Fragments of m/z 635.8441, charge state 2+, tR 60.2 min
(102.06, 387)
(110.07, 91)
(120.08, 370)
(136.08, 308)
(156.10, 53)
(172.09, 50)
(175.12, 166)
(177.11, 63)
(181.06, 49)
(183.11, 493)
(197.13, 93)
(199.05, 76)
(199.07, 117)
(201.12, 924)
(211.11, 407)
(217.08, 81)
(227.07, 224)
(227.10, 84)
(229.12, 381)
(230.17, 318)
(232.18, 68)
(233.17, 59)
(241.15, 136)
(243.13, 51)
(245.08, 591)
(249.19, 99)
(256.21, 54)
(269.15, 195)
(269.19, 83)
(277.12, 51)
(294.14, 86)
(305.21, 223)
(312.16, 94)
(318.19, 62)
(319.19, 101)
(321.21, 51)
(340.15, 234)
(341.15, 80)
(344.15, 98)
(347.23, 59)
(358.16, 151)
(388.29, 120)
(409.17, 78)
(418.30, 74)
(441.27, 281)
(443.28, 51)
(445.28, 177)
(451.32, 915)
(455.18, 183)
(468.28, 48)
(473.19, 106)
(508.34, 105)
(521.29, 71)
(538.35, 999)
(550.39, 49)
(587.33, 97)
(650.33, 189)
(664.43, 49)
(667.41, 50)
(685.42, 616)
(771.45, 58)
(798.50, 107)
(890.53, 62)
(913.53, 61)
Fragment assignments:
| m/z | ion |
|---|---|
| 102.06 | a1 |
| 120.08 | F immonium |
| 201.12 | a2 |
| 211.11 | b2-18 |
| 217.08 | ED-28 internal |
| 227.07 | ED-18 internal |
| 229.12 | b2 |
| 245.08 | ED internal |
| 305.21 | whole tag |
| 340.15 | b3-18 |
| 344.15 | VED internal |
| 358.16 | b3 |
| 451.32 | y1 |
| 455.18 | b4-18 |
| 473.19 | b4 |
| 538.35 | y2 |
| 667.41 | y3-18 |
| 685.42 | y3 |
| 798.50 | y4 |
| 913.53 | y5 |
Proposed sequence: EVEDLFSK[TMTpro] [0.99]
Calculated mass: 1269.6777 Da; Precursor error: -3.2 ppm; Bond coverage: 6 of 7; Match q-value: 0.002; Order not fixed by the main ion series: E1-V2

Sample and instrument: organism=Arabidopsis thaliana. Recorded for this sample: material: seedlings; medium: MS solid medium. Enzymatic digestion was performed using trypsin. Which instrument and fragmentation? Q Exactive HF and HCD.